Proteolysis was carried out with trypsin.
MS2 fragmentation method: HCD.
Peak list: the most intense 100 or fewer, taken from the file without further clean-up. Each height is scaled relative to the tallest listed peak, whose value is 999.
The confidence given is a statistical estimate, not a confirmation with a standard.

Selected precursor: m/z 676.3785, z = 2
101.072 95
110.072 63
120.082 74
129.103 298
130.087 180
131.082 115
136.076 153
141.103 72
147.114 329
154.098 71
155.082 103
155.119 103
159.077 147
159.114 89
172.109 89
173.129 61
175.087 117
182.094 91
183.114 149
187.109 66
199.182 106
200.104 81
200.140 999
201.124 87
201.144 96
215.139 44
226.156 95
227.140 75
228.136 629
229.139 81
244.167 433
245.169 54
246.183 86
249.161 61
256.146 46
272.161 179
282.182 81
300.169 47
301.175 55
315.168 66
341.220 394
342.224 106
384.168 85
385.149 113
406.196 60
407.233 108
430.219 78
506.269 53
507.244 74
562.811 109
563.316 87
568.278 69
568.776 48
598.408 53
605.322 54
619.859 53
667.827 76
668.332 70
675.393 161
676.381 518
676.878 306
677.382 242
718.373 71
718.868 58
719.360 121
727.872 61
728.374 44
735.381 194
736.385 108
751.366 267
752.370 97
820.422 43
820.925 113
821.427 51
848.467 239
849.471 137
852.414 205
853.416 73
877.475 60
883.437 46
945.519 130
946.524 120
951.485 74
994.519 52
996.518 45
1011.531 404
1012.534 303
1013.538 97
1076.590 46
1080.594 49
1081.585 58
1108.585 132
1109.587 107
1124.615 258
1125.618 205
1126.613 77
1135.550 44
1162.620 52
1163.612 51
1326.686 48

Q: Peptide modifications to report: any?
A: No modification to report.

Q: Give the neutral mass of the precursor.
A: With 1.00728 as the proton mass, (m/z − 1.00728) × 2 = 1350.742 Da.

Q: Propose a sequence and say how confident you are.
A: NLLYLGRDYPK
Est. probability: 0.99

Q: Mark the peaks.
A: 129.103 is y_1-18 | 130.087 is y_1-17 | 136.076 is immonium Y | 147.114 is y_1 | 200.140 is a_2 | 201.144 is a_2+i | 226.156 is y_2-18 | 227.140 is y_2-17 | 228.136 is b_2 | 229.139 is b_2+i | 244.167 is y_2 | 245.169 is y_2+i | 341.220 is b_3 | 342.224 is b_3+i | 407.233 is y_3 | 506.269 is y_8(2+) | 562.811 is y_9(2+) | 563.316 is y_9(2+)+i | 735.381 is y_6 | 736.385 is y_6+i | 848.467 is y_7 | 849.471 is y_7+i | 945.519 is b_8 | 946.524 is b_8+i | 1011.531 is y_8 | 1012.534 is y_8+i | 1013.538 is y_8+2i | 1080.594 is a_9 | 1108.585 is b_9 | 1109.587 is b_9+i | 1124.615 is y_9 | 1125.618 is y_9+i | 1126.613 is y_9+2i

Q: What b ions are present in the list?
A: b2, b3, b8 and b9.

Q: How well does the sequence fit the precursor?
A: Using the theoretical m/z of 676.3721, one obtains an error of +9.5 ppm.